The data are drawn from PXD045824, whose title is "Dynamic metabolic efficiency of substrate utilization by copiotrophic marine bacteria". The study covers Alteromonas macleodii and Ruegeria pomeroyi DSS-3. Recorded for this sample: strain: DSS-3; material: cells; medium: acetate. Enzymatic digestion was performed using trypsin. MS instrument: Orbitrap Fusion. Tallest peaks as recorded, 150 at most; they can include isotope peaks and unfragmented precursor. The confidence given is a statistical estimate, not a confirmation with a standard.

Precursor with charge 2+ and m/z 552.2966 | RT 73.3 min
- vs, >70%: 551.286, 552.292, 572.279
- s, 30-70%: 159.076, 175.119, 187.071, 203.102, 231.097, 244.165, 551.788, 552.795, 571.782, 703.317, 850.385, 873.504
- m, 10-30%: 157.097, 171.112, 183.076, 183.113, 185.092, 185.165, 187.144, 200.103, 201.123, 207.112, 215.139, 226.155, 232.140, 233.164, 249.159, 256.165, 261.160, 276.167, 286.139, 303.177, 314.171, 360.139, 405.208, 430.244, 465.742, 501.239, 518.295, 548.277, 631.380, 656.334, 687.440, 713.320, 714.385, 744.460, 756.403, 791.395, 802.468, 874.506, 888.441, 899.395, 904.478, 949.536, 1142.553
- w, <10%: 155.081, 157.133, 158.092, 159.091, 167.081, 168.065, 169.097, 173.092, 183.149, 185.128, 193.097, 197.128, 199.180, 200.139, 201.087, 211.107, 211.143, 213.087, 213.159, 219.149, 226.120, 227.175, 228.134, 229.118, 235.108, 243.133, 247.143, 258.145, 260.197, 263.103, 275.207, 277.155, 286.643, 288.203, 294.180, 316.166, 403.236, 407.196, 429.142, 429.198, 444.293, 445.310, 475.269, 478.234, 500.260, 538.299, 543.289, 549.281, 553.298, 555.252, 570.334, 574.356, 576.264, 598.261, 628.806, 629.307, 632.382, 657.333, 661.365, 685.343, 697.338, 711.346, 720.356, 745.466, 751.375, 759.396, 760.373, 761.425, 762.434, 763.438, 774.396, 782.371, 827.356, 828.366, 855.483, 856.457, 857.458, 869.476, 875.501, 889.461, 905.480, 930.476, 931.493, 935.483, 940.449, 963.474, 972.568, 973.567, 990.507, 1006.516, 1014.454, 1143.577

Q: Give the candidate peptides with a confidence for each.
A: TEELLIETR, very likely

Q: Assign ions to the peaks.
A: y1-NH3 158.092 | y1 175.119 | a2 203.102 | b2-H2O 213.087 | b2 231.097 | y2 276.167 | b3 360.139 | y3 405.208 | y4 518.295 | prec-H2O++ 543.289 | y5 631.380 | y5 13C 632.382 | y6 744.460 | y6 13C 745.466 | y7 873.504 | y7 13C 874.506

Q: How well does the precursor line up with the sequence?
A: The calculated m/z comes out at 552.3008, for an error of -7.6 ppm.

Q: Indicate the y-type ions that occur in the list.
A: y1, y2, y3, y4, y5, y6 and y7.